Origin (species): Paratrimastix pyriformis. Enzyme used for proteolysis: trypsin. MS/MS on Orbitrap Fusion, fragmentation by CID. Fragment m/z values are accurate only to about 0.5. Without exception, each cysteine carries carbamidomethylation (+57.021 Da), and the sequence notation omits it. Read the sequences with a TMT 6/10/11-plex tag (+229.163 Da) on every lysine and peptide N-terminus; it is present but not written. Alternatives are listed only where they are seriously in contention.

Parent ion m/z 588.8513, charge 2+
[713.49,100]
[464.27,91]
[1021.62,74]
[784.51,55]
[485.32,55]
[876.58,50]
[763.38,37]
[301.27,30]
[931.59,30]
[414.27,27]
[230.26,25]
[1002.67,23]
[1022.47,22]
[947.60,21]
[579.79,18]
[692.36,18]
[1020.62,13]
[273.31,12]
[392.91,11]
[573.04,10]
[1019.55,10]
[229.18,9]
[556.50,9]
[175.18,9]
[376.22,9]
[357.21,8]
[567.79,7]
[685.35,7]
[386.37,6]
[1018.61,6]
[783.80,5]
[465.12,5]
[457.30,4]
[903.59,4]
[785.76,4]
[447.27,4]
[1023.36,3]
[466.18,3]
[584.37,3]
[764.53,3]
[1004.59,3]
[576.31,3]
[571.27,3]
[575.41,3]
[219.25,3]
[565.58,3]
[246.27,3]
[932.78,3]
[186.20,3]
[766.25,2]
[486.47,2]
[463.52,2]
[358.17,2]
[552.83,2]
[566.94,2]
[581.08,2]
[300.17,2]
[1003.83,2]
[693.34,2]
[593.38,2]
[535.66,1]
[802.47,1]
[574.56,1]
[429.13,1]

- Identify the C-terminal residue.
  It is arginine (R).

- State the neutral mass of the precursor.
  1175.688 Da = 2 × (m/z − 1.00728).

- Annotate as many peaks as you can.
  175.18 (y1); 246.27 (y2); 464.27 (y4); 593.38 (y5); 692.36 (y6); 763.38 (y7); 876.58 (y8); 301.27 (b1); 414.27 (b2); 485.32 (b3); 584.37 (b4); 713.49 (b5); 784.51 (b6); 931.59 (b7); 1002.67 (b8); 229.18 (y2-NH3); 376.22 (y3-NH3); 447.27 (y4-NH3); 575.41 (y5-H2O); 576.31 (y5-NH3); 273.31 (a1); 386.37 (a2); 457.30 (a3); 903.59 (a7); 579.79 (p-H2O++); 465.12 (y4 isotope); 486.47 (b3 isotope); 693.34 (y6 isotope); 764.53 (y7 isotope); 932.78 (b7 isotope); 1003.83 (b8 isotope)

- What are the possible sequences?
  ALAVEAFAR
Estimated confidence: 0.99
Other contenders: -